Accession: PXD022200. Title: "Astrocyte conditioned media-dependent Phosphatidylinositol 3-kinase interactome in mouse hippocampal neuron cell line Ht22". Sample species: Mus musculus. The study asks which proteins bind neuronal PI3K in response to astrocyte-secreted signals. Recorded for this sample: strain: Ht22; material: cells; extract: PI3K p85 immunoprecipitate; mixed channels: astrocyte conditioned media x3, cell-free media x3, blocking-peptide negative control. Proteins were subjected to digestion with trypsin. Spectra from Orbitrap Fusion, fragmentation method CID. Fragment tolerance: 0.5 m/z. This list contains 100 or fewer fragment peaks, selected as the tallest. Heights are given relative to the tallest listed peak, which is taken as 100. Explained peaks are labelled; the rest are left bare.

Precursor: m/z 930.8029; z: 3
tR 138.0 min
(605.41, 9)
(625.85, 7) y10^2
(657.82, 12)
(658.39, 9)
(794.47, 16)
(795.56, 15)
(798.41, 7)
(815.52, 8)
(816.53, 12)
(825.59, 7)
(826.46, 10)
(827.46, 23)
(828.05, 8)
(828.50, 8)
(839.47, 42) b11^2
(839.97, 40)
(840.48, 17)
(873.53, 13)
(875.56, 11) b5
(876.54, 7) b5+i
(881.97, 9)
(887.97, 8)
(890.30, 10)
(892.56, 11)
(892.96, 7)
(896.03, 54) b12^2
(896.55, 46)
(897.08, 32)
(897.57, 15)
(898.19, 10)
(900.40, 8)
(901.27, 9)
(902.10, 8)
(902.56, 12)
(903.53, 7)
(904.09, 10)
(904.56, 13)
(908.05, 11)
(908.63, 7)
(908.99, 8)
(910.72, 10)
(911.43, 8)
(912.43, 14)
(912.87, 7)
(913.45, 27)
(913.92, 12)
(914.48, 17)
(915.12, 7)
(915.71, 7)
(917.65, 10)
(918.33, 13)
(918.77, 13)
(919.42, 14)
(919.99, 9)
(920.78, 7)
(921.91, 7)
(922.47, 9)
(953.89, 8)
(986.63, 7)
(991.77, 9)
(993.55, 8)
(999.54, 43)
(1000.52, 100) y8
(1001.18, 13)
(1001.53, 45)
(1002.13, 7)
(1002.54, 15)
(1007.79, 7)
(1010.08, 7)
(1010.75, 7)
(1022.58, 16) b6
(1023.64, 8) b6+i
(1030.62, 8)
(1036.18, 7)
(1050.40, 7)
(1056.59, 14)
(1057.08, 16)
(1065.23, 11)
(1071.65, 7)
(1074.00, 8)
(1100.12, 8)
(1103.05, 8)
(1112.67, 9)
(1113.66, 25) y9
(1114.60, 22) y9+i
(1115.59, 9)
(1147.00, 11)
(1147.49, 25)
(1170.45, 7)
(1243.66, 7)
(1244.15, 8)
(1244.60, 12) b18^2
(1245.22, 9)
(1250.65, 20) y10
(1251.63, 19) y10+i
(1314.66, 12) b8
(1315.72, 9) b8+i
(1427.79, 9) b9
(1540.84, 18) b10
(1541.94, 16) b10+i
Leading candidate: (itraq8)-EQQNAFYEILHLPNLN(deam)EEQR
P(correct): 55%
Alternatives: (itraq8)-EQQNAFYEILHLPN(deam)LNEEQR, 30%; (itraq8)-EQQNAFYEILHLPNLNEEQ(deam)R, 5%
The fragments leave the site open.
Source protein: Immunoglobulin G-binding protein A (spa, P38507); Species: Staphylococcus aureus; Precursor neutral mass: 2789.387 Da